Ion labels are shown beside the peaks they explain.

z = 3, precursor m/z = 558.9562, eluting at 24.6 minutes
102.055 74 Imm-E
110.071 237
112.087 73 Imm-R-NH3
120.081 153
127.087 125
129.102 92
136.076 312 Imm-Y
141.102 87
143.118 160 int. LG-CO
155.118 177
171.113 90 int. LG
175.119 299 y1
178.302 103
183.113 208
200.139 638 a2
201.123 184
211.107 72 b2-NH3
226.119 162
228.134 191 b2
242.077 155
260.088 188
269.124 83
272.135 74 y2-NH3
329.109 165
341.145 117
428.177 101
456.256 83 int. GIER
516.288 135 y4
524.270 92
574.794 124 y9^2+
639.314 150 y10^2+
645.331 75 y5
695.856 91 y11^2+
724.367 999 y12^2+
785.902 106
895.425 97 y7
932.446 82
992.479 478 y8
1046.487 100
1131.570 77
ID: NLGIERPSYENLNR
Confidence: almost certain, 99%
PTMs: none; Chemical formula: C71H115N23O24; Monoisotopic mass: 1673.8485 Da; Precursor mass error: -1.1 ppm; Matched intensity: 60%; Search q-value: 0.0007; Protein: Tubulin alpha chain (O3P69_007253, A0AAW0V2A5); Position in protein: 199-212; Organism: Scylla paramamosain; Precursor neutral mass: 1673.847 Da; Residues whose order the peaks leave open: N1-L2, S8-Y9, N11-N13

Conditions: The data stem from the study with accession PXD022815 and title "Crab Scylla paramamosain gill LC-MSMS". Sample species: Scylla paramamosain. Proteins were subjected to digestion with trypsin. Instrument: Orbitrap Fusion Lumos; fragmentation: HCD.